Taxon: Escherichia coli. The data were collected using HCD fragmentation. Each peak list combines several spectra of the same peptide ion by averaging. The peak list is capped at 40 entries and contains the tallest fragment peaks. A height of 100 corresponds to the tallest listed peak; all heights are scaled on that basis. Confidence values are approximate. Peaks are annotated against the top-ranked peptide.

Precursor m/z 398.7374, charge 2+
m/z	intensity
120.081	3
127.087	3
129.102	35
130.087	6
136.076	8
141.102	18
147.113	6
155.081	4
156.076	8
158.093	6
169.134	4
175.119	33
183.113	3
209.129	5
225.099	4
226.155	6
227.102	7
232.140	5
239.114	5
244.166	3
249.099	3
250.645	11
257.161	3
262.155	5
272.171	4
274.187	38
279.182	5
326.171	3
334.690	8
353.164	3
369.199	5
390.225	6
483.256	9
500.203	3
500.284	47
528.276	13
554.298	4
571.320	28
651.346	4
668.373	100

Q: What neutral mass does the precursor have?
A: M = (m/z − 1.00728) × 2 = 795.460 Da.

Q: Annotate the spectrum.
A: 175.119 is y1, 274.187 is y2, 500.284 is y4, 250.645 is y4 2+, 571.320 is y5, 668.373 is y6, 334.690 is y6 2+, 226.155 is b2, 158.093 is y1-NH3, 257.161 is y2-NH3, 483.256 is y4-NH3, 554.298 is y5-NH3, 651.346 is y6-NH3, 209.129 is b2-NH3, 279.182 is b3-H2O, 390.225 is parent-NH3 2+, 227.102 is internal PE, 326.171 is internal PEV

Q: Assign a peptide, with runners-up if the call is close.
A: KPAPEVR
P(correct): 99%

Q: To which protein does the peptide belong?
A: Sigma factor-binding protein Crl (crl, P24251), residues 45 to 51.

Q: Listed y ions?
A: y1, y2, y4, y5 and y6.